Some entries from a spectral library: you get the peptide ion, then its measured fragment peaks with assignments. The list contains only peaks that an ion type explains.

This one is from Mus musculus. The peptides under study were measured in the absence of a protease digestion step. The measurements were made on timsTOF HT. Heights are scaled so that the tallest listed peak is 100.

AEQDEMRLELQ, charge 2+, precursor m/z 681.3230
572.278 ... 100 y9-H2O 2+
1102.481 ... 87 b9
789.432 ... 77 y6
1033.496 ... 74 y8
260.158 ... 73 y2
658.392 ... 64 y5
329.145 ... 41 b3
918.476 ... 39 y7
502.287 ... 34 y4
1216.563 ... 30 b10 M+1
551.753 ... 28 b9 2+
1161.553 ... 27 y9
973.438 ... 26 b8
860.359 ... 22 b7
1215.554 ... 21 b10
581.282 ... 20 y9 2+
543.238 ... 19 b9-NH3 2+
573.218 ... 17 b5
772.409 ... 17 y6-NH3
430.679 ... 16 b7 2+
508.243 ... 15 y8-H2O 2+
672.814 ... 13 parent-NH3 2+
444.171 ... 12 b4
Confidence: very high

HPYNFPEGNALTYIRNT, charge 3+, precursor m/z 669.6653
767.405 ... 100 y6
659.295 ... 65 b5
666.359 ... 64 y5
564.248 ... 47 b10 2+
503.297 ... 42 y4
880.485 ... 32 y7
528.730 ... 17 b9 2+
555.243 ... 16 b10-H2O 2+
641.289 ... 16 b5-H2O
631.298 ... 13 a5
398.166 ... 13 internal-PEGN
443.198 ... 13 b7 2+
663.990 ... 11 parent-NH3 3+
942.413 ... 10 b8
512.224 ... 10 b4
885.392 ... 10 b7
951.527 ... 10 y8
390.208 ... 9 y3
1056.454 ... 9 b9
235.117 ... 6 b2
380.166 ... 6 b3-H2O
743.842 ... 6 b13-H2O 2+
867.381 ... 5 b7-H2O
378.676 ... 5 b6 2+
Confidence: very high